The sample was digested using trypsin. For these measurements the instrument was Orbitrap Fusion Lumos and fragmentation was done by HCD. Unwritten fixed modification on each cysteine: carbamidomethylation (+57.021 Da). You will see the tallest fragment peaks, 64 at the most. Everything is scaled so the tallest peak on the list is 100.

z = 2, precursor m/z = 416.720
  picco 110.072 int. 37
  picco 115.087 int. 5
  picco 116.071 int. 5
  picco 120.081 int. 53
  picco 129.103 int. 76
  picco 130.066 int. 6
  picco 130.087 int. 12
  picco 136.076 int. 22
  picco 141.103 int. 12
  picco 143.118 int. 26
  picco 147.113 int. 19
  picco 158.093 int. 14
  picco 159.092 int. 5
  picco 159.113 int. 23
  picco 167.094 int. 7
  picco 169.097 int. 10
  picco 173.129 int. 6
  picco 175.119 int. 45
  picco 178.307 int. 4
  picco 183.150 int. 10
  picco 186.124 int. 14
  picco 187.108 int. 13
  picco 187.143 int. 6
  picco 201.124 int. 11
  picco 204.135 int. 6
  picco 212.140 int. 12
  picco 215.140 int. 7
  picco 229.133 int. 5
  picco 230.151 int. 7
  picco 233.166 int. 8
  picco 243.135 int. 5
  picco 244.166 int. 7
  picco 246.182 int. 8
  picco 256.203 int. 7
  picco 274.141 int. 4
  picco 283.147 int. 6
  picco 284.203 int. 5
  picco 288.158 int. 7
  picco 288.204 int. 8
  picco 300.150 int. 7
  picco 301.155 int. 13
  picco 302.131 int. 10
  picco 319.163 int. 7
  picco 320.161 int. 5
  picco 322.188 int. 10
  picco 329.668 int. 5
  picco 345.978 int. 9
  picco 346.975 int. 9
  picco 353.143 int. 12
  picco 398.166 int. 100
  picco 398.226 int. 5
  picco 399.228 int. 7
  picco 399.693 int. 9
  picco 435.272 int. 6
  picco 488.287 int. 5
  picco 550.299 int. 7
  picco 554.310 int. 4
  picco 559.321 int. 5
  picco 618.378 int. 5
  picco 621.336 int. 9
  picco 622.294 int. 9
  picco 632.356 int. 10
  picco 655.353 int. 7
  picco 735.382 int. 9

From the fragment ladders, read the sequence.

Precursor at m/z 416.720 and 2+, hence neutral mass 831.425 Da.

y-ion series, C-terminus onward, starting at 19.018 (water plus a proton):
y1 175.119: +156.101 = R
y2 322.188: +147.069 = F
y3 435.272: +113.084 = L/I
y4 550.299: +115.027 = D
y5 621.336: +71.037 = A
Delta (MH+ - last y): 211.10 = tentatively N + P, order unknown

So far the sequence reads [211.10 Da]ADLFR, with masses in place of the unread parts. L is written for L/I.

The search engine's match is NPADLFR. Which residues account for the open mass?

211.10 = NP (calculated 211.096)
The whole peptide comes to 831.424 Da, against 831.425 measured.

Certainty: 99%
Peak labels:
175.119: y1
322.188: y2
435.272: y3
550.299: y4
621.336: y5
398.166: b4
158.093: y1-NH3
120.081: immonium F